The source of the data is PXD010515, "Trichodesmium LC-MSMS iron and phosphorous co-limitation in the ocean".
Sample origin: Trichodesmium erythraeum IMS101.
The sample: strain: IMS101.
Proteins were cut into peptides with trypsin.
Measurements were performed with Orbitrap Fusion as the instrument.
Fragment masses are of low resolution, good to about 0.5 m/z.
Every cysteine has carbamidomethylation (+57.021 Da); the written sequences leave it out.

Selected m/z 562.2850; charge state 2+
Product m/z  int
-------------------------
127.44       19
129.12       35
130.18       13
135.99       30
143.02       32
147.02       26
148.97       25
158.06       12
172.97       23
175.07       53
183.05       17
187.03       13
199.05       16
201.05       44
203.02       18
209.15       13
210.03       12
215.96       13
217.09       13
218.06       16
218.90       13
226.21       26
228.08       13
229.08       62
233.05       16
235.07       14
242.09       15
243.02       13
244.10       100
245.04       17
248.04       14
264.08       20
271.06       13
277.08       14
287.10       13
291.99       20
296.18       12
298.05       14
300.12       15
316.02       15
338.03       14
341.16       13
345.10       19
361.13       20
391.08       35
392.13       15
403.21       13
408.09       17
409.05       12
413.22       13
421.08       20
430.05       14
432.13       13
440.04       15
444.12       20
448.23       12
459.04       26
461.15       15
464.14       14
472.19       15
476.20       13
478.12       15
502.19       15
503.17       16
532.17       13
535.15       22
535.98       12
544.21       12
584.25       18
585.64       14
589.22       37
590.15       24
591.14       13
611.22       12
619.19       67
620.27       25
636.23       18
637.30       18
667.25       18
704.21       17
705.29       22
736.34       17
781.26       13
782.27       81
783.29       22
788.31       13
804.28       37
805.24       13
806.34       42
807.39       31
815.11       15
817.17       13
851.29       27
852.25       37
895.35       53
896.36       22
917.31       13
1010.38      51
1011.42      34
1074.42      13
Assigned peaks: 175.07 y1, 403.21 y3, 532.17 y4, 619.19 y5, 782.27 y6, 895.35 y7, 1010.38 y8, 229.08 b2, 287.10 y2-NH3, 201.05 a2, 135.99 imm Y, 620.27 y5+i, 783.29 y6+i, 896.36 y7+i, 1011.42 y8+i
Suggested sequence: IDLYSEVER (0.99)
PTMs: none
Chemical formula: C49H78N12O18
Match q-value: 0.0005
Source protein: Small GTP-binding protein (Tery_3839, Q10XZ3)
Residues: 217-225
Taxon: Trichodesmium erythraeum
Order taken from the database: V7-E8